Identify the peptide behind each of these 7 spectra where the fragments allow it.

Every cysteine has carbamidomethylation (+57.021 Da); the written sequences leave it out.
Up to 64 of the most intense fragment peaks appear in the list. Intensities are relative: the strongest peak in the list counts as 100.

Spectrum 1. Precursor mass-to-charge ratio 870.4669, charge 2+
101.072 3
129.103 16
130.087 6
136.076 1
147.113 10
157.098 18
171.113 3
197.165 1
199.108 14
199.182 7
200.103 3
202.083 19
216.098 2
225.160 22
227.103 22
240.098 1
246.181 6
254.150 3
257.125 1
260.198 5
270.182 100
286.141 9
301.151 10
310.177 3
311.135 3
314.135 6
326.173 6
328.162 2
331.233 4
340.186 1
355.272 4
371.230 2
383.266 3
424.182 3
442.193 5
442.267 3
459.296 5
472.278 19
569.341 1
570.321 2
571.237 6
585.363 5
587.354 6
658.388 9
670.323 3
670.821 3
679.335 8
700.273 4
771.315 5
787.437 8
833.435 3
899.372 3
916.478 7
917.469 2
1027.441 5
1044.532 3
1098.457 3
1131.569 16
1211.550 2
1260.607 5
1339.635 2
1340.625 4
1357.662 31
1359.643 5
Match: GVIIPESQEEAQQALK, probability 0.99
Monoisotopic mass: 1738.9101 Da
Taxon: Neurospora crassa
Measured neutral mass: 1738.919 Da
Residues the ladder does not order: G1-V2
Peak labels:
101.072 3 Imm-Q
129.103 16 a_2
130.087 6 y_1-NH3
136.076 1 ?
147.113 10 y_1
157.098 18 b_2
171.113 3 ?
197.165 1 ?
199.108 14 internal PE-CO
199.182 7 ?
200.103 3 internal AQ
202.083 19 ?
216.098 2 internal SQ
225.160 22 ?
227.103 22 internal PE
240.098 1 ?
246.181 6 ?
254.150 3 ?
257.125 1 internal QQ
260.198 5 y_2
270.182 100 b_3
286.141 9 ?
301.151 10 ?
310.177 3 ?
311.135 3 ?
314.135 6 internal PES
326.173 6 ?
328.162 2 internal AQQ
331.233 4 y_3
340.186 1 internal IPE
355.272 4 a_4
371.230 2 ?
383.266 3 b_4
424.182 3 ?
442.193 5 internal PESQ
442.267 3 y_4-NH3
459.296 5 y_4
472.278 19 ?
569.341 1 ?
570.321 2 y_5-NH3
571.237 6 internal PESQE
585.363 5 ?
587.354 6 y_5
658.388 9 y_6
670.323 3 y_12-H2O 2+
670.821 3 y_12-NH3 2+
679.335 8 y_12 2+
700.273 4 ?
771.315 5 ?
787.437 8 y_7
833.435 3 y_15-NH3 2+
899.372 3 ?
916.478 7 y_8
917.469 2 ?
1027.441 5 ?
1044.532 3 y_9
1098.457 3 ?
1131.569 16 y_10
1211.550 2 ?
1260.607 5 y_11
1339.635 2 y_12-H2O
1340.625 4 y_12-NH3
1357.662 31 y_12
1359.643 5 ?

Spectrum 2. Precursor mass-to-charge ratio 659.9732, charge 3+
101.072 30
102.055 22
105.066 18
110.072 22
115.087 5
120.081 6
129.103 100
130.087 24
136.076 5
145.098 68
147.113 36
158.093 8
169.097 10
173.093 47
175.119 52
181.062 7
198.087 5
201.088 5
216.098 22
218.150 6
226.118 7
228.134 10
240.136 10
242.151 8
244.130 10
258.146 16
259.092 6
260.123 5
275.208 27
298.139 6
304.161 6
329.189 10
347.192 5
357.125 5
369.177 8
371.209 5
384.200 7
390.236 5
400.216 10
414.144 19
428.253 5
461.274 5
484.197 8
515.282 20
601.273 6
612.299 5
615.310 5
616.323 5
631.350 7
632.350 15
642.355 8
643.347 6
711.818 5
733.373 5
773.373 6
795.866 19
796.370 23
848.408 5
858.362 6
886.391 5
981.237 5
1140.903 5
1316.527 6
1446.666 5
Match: TASQPAAEDKMDIDDDKK, probability 0.99
Monoisotopic mass: 1976.8997 Da
Taxon: Neurospora crassa
Measured neutral mass: 1976.898 Da
Residues the ladder does not order: T1-A2, P5-A6, A7-M11, I13-D15
Peak labels:
101.072 30 Imm-Q
102.055 22 Imm-E
105.066 18 ?
110.072 22 ?
115.087 5 ?
120.081 6 ?
129.103 100 y_1-H2O
130.087 24 y_1-NH3
136.076 5 ?
145.098 68 a_2
147.113 36 y_1
158.093 8 ?
169.097 10 ?
173.093 47 b_2
175.119 52 ?
181.062 7 ?
198.087 5 ?
201.088 5 ?
216.098 22 ?
218.150 6 ?
226.118 7 ?
228.134 10 ?
240.136 10 internal PAA
242.151 8 ?
244.130 10 y_4-H2O 2+
258.146 16 ?
259.092 6 ?
260.123 5 b_3
275.208 27 y_2
298.139 6 ?
304.161 6 ?
329.189 10 ?
347.192 5 ?
357.125 5 ?
369.177 8 internal PAAE
371.209 5 ?
384.200 7 ?
390.236 5 y_3
400.216 10 ?
414.144 19 ?
428.253 5 ?
461.274 5 ?
484.197 8 ?
515.282 20 ?
601.273 6 ?
612.299 5 internal PAAEDK
615.310 5 ?
616.323 5 ?
631.350 7 ?
632.350 15 ?
642.355 8 ?
643.347 6 ?
711.818 5 y_12 2+
733.373 5 y_6
773.373 6 ?
795.866 19 y_14 2+
796.370 23 y_14 2+ isotope
848.408 5 y_7
858.362 6 ?
886.391 5 ?
981.237 5 ?
1140.903 5 ?
1316.527 6 ?
1446.666 5 ?

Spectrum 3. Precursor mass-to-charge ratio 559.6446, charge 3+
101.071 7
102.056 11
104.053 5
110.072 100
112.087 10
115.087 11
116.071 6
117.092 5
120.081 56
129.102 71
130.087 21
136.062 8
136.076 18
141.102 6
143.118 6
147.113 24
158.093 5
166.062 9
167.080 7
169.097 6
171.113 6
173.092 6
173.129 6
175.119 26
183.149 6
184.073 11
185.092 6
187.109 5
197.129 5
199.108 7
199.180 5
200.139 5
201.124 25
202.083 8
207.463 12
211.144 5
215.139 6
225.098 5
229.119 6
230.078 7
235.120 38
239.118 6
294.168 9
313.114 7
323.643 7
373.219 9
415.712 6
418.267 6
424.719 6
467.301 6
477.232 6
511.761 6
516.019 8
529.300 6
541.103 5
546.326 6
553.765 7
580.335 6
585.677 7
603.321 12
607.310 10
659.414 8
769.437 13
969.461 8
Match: NDFAKSLEILQTAVK, probability 0.90
Monoisotopic mass: 1675.9145 Da
Taxon: Neurospora crassa
Measured neutral mass: 1675.912 Da
Residues the ladder does not order: N1-D2, F3-I9, T12-V14
Peak labels:
101.071 7 Imm-Q
102.056 11 Imm-E
104.053 5 ?
110.072 100 ?
112.087 10 ?
115.087 11 ?
116.071 6 ?
117.092 5 ?
120.081 56 Imm-F
129.102 71 y_1-H2O
130.087 21 y_1-NH3
136.062 8 ?
136.076 18 ?
141.102 6 ?
143.118 6 ?
147.113 24 y_1
158.093 5 ?
166.062 9 ?
167.080 7 ?
169.097 6 ?
171.113 6 ?
173.092 6 ?
173.129 6 ?
175.119 26 ?
183.149 6 ?
184.073 11 ?
185.092 6 ?
187.109 5 ?
197.129 5 ?
199.108 7 ?
199.180 5 ?
200.139 5 ?
201.124 25 y_4-NH3 2+
202.083 8 a_2
207.463 12 ?
211.144 5 ?
215.139 6 ?
225.098 5 ?
229.119 6 ?
230.078 7 b_2
235.120 38 ?
239.118 6 ?
294.168 9 ?
313.114 7 ?
323.643 7 b_6-NH3 2+
373.219 9 ?
415.712 6 ?
418.267 6 y_4
424.719 6 ?
467.301 6 ?
477.232 6 ?
511.761 6 ?
516.019 8 ?
529.300 6 y_5-NH3
541.103 5 ?
546.326 6 y_5
553.765 7 ?
580.335 6 ?
585.677 7 ?
603.321 12 ?
607.310 10 ?
659.414 8 y_6
769.437 13 ?
969.461 8 ?

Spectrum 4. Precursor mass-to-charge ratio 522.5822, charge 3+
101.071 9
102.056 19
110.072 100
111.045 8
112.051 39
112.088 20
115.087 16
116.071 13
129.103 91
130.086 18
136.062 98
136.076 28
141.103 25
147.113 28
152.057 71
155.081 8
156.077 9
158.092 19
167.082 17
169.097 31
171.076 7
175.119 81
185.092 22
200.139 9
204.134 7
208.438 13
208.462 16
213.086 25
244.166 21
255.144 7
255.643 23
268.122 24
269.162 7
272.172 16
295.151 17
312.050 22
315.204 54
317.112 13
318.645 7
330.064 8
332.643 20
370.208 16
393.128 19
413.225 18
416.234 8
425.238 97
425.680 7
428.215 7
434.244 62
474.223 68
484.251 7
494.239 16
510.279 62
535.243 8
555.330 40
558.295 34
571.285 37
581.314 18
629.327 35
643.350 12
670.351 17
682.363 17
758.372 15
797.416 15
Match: KASTVGS[+79.9663]PDEAQPAK, probability 0.70; alternatively KAS[+79.9663]TVGSPDEAQPAK, probability 0.15; alternatively KAST[+79.9663]VGSPDEAQPAK, probability 0.05
Taxon: Neurospora crassa
Measured neutral mass: 1564.725 Da
Peak labels, taking the likeliest candidate:
101.071 9 Imm-Q
102.056 19 Imm-E
110.072 100 ?
111.045 8 ?
112.051 39 ?
112.088 20 ?
115.087 16 ?
116.071 13 ?
129.103 91 y_1-H2O
130.086 18 y_1-NH3
136.062 98 ?
136.076 28 ?
141.103 25 ?
147.113 28 y_1
152.057 71 ?
155.081 8 ?
156.077 9 ?
158.092 19 ?
167.082 17 ?
169.097 31 ?
171.076 7 ?
175.119 81 ?
185.092 22 ?
200.139 9 b_2
204.134 7 ?
208.438 13 ?
208.462 16 ?
213.086 25 ?
244.166 21 ?
255.144 7 ?
255.643 23 ?
268.122 24 ?
269.162 7 b_3-H2O
272.172 16 ?
295.151 17 ?
312.050 22 ?
315.204 54 y_3
317.112 13 ?
318.645 7 ?
330.064 8 ?
332.643 20 ?
370.208 16 b_4-H2O
393.128 19 ?
413.225 18 ?
416.234 8 ?
425.238 97 ?
425.680 7 ?
428.215 7 y_8 2+
434.244 62 ?
474.223 68 ?
484.251 7 ?
494.239 16 ?
510.279 62 ?
535.243 8 ?
555.330 40 ?
558.295 34 ?
571.285 37 ?
581.314 18 ?
629.327 35 ?
643.350 12 y_6
670.351 17 ?
682.363 17 ?
758.372 15 y_7
797.416 15 ?

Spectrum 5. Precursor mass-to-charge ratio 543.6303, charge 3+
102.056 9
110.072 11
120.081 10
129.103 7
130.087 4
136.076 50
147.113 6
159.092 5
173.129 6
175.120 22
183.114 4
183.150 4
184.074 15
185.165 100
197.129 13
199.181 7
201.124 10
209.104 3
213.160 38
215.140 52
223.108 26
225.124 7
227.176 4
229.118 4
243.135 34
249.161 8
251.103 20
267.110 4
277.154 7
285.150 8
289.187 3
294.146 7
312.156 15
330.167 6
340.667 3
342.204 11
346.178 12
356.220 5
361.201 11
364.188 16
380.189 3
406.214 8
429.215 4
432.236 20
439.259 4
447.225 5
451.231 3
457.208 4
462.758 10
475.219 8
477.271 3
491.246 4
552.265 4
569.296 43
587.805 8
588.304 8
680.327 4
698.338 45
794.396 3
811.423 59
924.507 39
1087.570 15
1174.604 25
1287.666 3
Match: VLELSYLLEHAWR, probability 0.99
Monoisotopic mass: 1627.8722 Da
Taxon: Neurospora crassa
Measured neutral mass: 1627.869 Da
Residues the ladder does not order: V1-L2
Peak labels:
102.056 9 Imm-E
110.072 11 Imm-H
120.081 10 ?
129.103 7 ?
130.087 4 ?
136.076 50 Imm-Y
147.113 6 ?
159.092 5 Imm-W
173.129 6 internal LS-CO
175.120 22 y_1
183.114 4 internal LS-H2O
183.150 4 ?
184.074 15 ?
185.165 100 a_2
197.129 13 ?
199.181 7 internal LL-CO
201.124 10 internal LS
209.104 3 internal HA
213.160 38 b_2
215.140 52 internal LE-CO
223.108 26 internal SY-CO
225.124 7 internal LE-H2O
227.176 4 internal LL
229.118 4 ?
243.135 34 internal LE
249.161 8 internal YL-CO
251.103 20 internal SY
267.110 4 internal EH
277.154 7 internal YL
285.150 8 y_4 2+
289.187 3 ?
294.146 7 ?
312.156 15 internal ELS-H2O
330.167 6 internal ELS
340.667 3 y_5-H2O 2+
342.204 11 b_3
346.178 12 internal LSY-H2O
356.220 5 internal LEL
361.201 11 y_2
364.188 16 internal LSY
380.189 3 ?
406.214 8 y_6 2+
429.215 4 ?
432.236 20 y_3
439.259 4 ?
447.225 5 ?
451.231 3 internal LEHA
457.208 4 ?
462.758 10 y_7 2+
475.219 8 ?
477.271 3 internal LSYL
491.246 4 ?
552.265 4 y_4-NH3
569.296 43 y_4
587.805 8 y_9 2+
588.304 8 y_9 2+ isotope
680.327 4 y_5-H2O
698.338 45 y_5
794.396 3 y_6-NH3
811.423 59 y_6
924.507 39 y_7
1087.570 15 y_8
1174.604 25 y_9
1287.666 3 ?

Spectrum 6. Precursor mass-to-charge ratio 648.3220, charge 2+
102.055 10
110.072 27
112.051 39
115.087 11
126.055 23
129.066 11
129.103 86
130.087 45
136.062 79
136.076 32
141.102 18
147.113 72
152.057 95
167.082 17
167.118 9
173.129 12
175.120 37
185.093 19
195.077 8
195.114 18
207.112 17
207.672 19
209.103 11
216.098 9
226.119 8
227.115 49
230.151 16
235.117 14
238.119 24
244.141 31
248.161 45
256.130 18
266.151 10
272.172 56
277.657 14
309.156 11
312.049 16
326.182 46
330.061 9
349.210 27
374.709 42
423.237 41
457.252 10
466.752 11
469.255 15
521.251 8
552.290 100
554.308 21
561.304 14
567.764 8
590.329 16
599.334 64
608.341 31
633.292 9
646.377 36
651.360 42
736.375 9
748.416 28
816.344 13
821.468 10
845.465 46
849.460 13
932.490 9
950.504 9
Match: SRPQT[+79.9663]PSLTTK, probability 0.99
Monoisotopic mass: 1294.6282 Da
Taxon: Neurospora crassa
Measured neutral mass: 1294.629 Da
Residues the ladder does not order: S1-R2, P3-Q4, P6-L8
Peak labels:
102.055 10 ?
110.072 27 ?
112.051 39 ?
115.087 11 ?
126.055 23 ?
129.066 11 ?
129.103 86 y_1-H2O
130.087 45 y_1-NH3
136.062 79 ?
136.076 32 ?
141.102 18 ?
147.113 72 y_1
152.057 95 ?
167.082 17 ?
167.118 9 ?
173.129 12 ?
175.120 37 ?
185.093 19 ?
195.077 8 ?
195.114 18 ?
207.112 17 ?
207.672 19 ?
209.103 11 ?
216.098 9 ?
226.119 8 ?
227.115 49 b_2-NH3
230.151 16 y_2-H2O
235.117 14 ?
238.119 24 ?
244.141 31 b_2
248.161 45 y_2
256.130 18 ?
266.151 10 ?
272.172 56 ?
277.657 14 ?
309.156 11 ?
312.049 16 ?
326.182 46 ?
330.061 9 ?
349.210 27 y_3
374.709 42 ?
423.237 41 ?
457.252 10 ?
466.752 11 ?
469.255 15 b_4
521.251 8 ?
552.290 100 b_5-H3PO4
554.308 21 ?
561.304 14 ?
567.764 8 ?
590.329 16 ?
599.334 64 precursor-H3PO4 2+
608.341 31 ?
633.292 9 ?
646.377 36 y_6
651.360 42 ?
736.375 9 b_7-H3PO4
748.416 28 ?
816.344 13 b_7-H2O
821.468 10 ?
845.465 46 ?
849.460 13 b_8-H3PO4
932.490 9 ?
950.504 9 b_9-H3PO4

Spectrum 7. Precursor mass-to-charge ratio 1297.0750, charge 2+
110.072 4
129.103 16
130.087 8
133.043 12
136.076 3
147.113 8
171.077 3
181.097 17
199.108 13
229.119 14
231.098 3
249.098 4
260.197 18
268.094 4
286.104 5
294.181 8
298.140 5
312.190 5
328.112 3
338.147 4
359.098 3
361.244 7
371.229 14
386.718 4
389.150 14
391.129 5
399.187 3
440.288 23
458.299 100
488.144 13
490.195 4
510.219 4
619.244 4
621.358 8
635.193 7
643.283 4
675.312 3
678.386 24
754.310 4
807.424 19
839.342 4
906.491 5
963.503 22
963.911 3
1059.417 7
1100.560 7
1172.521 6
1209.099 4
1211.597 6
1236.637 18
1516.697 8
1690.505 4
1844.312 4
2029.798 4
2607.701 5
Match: IDCTEESELCQQHGVEGYPTLK, probability 0.99
Monoisotopic mass: 2592.1472 Da
Taxon: Neurospora crassa
Measured neutral mass: 2592.135 Da
Residues the ladder does not order: I1-D2, E6-L9, C10-Q12
Peak labels:
110.072 4 Imm-H
129.103 16 y_1-H2O
130.087 8 y_1-NH3
133.043 12 Imm-C(cam)
136.076 3 Imm-Y
147.113 8 y_1
171.077 3 ?
181.097 17 internal PT-H2O
199.108 13 internal PT
229.119 14 b_2
231.098 3 internal TE
249.098 4 ?
260.197 18 y_2
268.094 4 ?
286.104 5 ?
294.181 8 internal PTL-H2O
298.140 5 ?
312.190 5 internal PTL
328.112 3 ?
338.147 4 ?
359.098 3 ?
361.244 7 y_3
371.229 14 ?
386.718 4 ?
389.150 14 b_3
391.129 5 internal CTE
399.187 3 ?
440.288 23 y_4-H2O
458.299 100 y_4
488.144 13 ?
490.195 4 b_4
510.219 4 ?
619.244 4 b_5
621.358 8 y_5
635.193 7 ?
643.283 4 ?
675.312 3 ?
678.386 24 y_6
754.310 4 ?
807.424 19 y_7
839.342 4 ?
906.491 5 y_8
963.503 22 y_9
963.911 3 ?
1059.417 7 b_9-H2O
1100.560 7 y_10
1172.521 6 ?
1209.099 4 ?
1211.597 6 y_11-NH3
1236.637 18 ?
1516.697 8 y_13
1690.505 4 ?
1844.312 4 ?
2029.798 4 ?
2607.701 5 ?

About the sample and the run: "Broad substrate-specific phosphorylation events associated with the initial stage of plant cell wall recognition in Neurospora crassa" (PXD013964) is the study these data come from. The sample derives from Neurospora crassa. Cleaved with trypsin. Instrument: Q Exactive.